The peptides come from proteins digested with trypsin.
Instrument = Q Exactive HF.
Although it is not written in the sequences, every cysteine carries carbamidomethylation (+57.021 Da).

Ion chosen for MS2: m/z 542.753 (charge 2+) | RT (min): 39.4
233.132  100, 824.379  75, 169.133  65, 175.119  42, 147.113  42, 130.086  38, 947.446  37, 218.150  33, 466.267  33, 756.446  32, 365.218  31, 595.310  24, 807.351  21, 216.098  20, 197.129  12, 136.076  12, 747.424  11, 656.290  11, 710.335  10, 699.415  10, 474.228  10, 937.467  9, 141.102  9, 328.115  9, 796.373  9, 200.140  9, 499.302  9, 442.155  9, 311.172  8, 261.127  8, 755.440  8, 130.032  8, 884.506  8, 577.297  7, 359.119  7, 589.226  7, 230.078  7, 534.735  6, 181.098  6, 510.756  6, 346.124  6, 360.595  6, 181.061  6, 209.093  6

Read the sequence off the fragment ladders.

Precursor record: m/z 542.753 | charge 2+ | neutral mass 1083.491 Da.

y series read C-terminus first; origin at water plus a proton (19.018):
y1 147.113: +128.095 = K
y2 218.150: +71.037 = A
y3 365.218: +147.068 = F
y4 466.267: +101.049 = T
y5 595.310: +129.043 = E
y6 710.335: +115.025 = D
y7 824.379: +114.044 = N
y8 937.467: +113.088 = L/I
From the last y ion to the intact peptide (MH+): 147.03 = M(+15.99)

The peptide M(+15.99)LNDETFAK is the match, with a theoretical mass of 1083.491 Da. The steps do not tell L from I, so the letters chosen there are not shown by the ladders.

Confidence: very high
Annotated peaks:
147.113 y1 +K
218.150 y2 +A
365.218 y3 +F
466.267 y4 +T
595.310 y5 +E
710.335 y6 +D
824.379 y7 +N
937.467 y8 +L
261.127 b2 +M(+15.99)L
130.086 y1-NH3
200.140 y2-H2O
577.297 y5-H2O
807.351 y7-NH3
197.129 b2-CH4SO
311.172 b3-CH4SO
656.290 b6-CH4SO
233.132 a2
510.756 precursor-CH4SO^2
230.078 int. ND
328.115 int. DET-H2O
346.124 int. DET
359.119 int. NDE